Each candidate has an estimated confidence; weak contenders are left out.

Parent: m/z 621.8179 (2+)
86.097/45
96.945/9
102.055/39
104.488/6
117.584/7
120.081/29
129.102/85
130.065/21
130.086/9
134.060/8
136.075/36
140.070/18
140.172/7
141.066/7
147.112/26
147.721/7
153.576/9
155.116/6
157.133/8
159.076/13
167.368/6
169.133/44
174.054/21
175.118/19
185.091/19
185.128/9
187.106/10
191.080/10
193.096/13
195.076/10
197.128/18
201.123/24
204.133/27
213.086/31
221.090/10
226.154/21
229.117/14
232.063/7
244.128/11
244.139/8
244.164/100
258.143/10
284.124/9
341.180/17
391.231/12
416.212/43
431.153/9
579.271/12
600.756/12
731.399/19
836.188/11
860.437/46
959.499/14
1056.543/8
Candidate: GEPVEEVVSAAR
Chance of being right: 90%
Could also be: nothing close
Formula: C52H87N15O20; Calculated monoisotopic mass: 1241.6252 Da; Error: -3.2 ppm; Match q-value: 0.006; Protein: Deoxyribodipyrimidine photo-lyase (phrA, A0A0K2G6U9); Taxon: Nitrospira moscoviensis
Ions assigned: 860.437 (y8) | 102.055 (imm E) | 731.399 (y7) | 175.118 (y1) | 959.499 (y9) | 159.076 (a2) | 284.124 (b3) | 1056.543 (y10)

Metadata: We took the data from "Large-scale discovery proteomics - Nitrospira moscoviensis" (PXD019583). Origin (species): Nitrospira moscoviensis. The sample: run type: fraction series; strain: M-1; genome: NZ_CP011801.1; material: cells; medium: NOB mineral salts medium with nitrite; setting: membrane bioreactor, steady state; extract: soluble protein fraction, high pH reversed-phase fractionated; fraction: high pH fraction 2. Proteins were subjected to digestion with trypsin. Mass spectrometer used: Q Exactive.